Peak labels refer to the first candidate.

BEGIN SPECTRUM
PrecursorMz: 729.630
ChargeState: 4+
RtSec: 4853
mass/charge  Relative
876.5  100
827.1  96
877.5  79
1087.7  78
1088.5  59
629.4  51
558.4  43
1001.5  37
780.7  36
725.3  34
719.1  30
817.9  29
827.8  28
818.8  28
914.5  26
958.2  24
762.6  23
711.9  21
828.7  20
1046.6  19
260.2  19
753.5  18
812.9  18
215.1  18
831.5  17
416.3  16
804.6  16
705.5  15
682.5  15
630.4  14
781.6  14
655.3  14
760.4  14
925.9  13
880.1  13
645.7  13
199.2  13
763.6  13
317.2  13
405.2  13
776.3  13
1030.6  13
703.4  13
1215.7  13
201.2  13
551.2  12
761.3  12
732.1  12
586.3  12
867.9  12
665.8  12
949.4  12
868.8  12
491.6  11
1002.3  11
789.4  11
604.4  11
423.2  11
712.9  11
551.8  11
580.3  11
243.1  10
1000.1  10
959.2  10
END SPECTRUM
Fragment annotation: 876.5 [b15^2], 827.1 [b14^2], 1087.7 [b19^2], 629.4 [y7], 558.4 [y6], 1001.5 [y11 or b17^2], 817.9 [b14-H2O^2], 914.5 [y10], 958.2 [b16^2], 762.6 [b13^2], 711.9 [b12^2], 260.2 [y2], 753.5 [b13-H2O^2], 416.3 [y4], 630.4 [y7 iso1], 655.3 [b11^2], 199.2 [a2], 317.2 [y3], 1215.7 [y23^2]
Proposed peptides:
1. ILQMHANSREEITEVYSGDIAAAVGLK (almost certain)
Molecular formula: C126H207N35O42S
Calculated mass: 2914.4859 Da
Bonds covered: 14 of 26
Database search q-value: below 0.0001
Measured neutral mass: 2914.491 Da
Residues whose order the peaks leave open: I1-M4, H5-E11, G18-D19, L26-K27

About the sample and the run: The sample comes from Filifactor alocis. Sample details: material: cells; medium: fastidious anaerobe agar; time: 3 days; extract: tryptic digest (PreOmics iST). The enzyme used for digestion was trypsin. Which instrument and fragmentation? Orbitrap Fusion and HCD. Low-resolution MS/MS; allow 0.5 m/z on fragment masses.